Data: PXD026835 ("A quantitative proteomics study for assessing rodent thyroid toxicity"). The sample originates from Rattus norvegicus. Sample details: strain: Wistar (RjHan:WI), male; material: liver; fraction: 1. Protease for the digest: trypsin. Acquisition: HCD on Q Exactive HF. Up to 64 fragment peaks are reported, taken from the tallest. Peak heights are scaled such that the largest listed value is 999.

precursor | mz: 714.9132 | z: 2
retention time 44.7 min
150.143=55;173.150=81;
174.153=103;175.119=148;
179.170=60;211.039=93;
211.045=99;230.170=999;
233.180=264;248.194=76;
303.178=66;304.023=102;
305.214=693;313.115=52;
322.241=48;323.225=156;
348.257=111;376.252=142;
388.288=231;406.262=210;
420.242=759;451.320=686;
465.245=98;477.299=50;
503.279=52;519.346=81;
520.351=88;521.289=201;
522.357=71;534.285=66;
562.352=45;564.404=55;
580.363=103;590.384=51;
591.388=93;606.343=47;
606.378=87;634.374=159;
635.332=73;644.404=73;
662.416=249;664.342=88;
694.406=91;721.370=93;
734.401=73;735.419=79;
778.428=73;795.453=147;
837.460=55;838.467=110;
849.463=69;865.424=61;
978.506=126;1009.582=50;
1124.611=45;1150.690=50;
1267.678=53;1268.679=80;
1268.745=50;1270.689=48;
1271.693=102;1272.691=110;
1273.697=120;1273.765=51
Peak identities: 305.214 cleaved tag; 420.242 b1; 451.320 y1; 503.279 b2-H2O; 521.289 b2; 562.352 y2-H2O; 580.363 y2; 606.378 a3; 634.374 b3; 694.406 y3; 735.419 b4; 778.428 y4-NH3; 795.453 y4; 849.463 b5; 978.506 b6; 1009.582 y6
Interpretation: (tmtpro)-DTLTNEK(tmtpro)
Probability: 0.99
Chemical formula: C49[13C]14H107N11[15N]4O21
Share of listed intensity explained: 39%
Cleavages seen: 6 of 6
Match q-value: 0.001
From protein: Calcyclin-binding protein (Cacybp, Q6AYK6)
Location: 29-35
Taxon: Rattus norvegicus